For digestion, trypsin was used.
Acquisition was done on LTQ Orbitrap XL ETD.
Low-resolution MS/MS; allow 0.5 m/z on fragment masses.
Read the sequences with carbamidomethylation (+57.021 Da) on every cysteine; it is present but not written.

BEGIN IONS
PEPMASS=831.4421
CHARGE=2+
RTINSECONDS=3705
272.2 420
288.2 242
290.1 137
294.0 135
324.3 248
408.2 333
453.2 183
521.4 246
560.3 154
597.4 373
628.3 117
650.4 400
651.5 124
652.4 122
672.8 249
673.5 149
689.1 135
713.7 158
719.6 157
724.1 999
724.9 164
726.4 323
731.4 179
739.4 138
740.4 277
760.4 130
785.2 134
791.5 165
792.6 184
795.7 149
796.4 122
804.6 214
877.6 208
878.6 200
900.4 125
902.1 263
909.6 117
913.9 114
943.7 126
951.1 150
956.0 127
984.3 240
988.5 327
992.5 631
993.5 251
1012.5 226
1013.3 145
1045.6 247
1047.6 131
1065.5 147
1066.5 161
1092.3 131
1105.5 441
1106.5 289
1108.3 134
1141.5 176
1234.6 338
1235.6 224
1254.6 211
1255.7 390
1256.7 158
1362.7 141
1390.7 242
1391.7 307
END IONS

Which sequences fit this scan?
1. VTVQELDNLELNFK, probability 99%

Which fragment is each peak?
{"408.2": "y3 +NFK", "521.4": "y4 +L", "650.4": "y5 +E", "877.6": "y7 +NL", "992.5": "y8 +D", "1105.5": "y9 +L", "1234.6": "y10 +E", "1362.7": "y11 +Q", "731.4": "y12 2+ +V", "1012.5": "b9", "1141.5": "b10 +E", "1254.6": "b11 +L", "272.2": "a3", "651.5": "y5 isotope", "993.5": "y8 isotope", "1013.3": "b9 isotope", "1106.5": "y9 isotope", "1235.6": "y10 isotope"}